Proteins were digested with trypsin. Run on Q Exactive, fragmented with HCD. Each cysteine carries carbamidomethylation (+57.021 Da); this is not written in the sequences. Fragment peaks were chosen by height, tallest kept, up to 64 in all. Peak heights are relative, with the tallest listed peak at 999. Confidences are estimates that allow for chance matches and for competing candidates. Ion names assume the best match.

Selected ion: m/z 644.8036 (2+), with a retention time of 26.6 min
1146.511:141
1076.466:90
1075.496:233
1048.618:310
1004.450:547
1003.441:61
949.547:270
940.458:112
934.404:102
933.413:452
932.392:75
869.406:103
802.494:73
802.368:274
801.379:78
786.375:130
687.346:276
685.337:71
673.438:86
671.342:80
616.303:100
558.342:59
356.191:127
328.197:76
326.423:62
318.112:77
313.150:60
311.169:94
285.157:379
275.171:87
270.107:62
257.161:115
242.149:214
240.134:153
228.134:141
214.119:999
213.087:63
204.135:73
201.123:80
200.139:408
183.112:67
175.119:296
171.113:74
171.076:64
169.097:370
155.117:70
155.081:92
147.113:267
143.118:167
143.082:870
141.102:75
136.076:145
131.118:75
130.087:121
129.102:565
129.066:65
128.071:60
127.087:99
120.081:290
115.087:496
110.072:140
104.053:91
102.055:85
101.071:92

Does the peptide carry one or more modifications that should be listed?
Yes, report oxidation on M6.

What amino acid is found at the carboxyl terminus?
Residue: arginine (R).

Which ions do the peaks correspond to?
104.05,immonium M
115.09,a2
136.08,immonium Y
143.08,b2
175.12,y1
214.12,b3
257.16,a4
285.16,b4
328.20,a5
356.19,b5
671.34,y5
786.38,y6
933.41,y7
940.46,y8-CH4SO
1004.45,y8
1075.50,y9
1146.51,y10

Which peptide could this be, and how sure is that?
AAAAAM(ox)DAYVYR
Confidence: 99%
Other possibilities: -

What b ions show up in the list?
b2, b3, b4 and b5.

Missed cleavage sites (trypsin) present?
None were missed.

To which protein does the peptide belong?
Acetate kinase (ackA, B0M9X0, Anaerostipes caccae), residues 299 to 310.

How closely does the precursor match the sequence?
Theory gives m/z 644.8032; the error is then +0.7 ppm.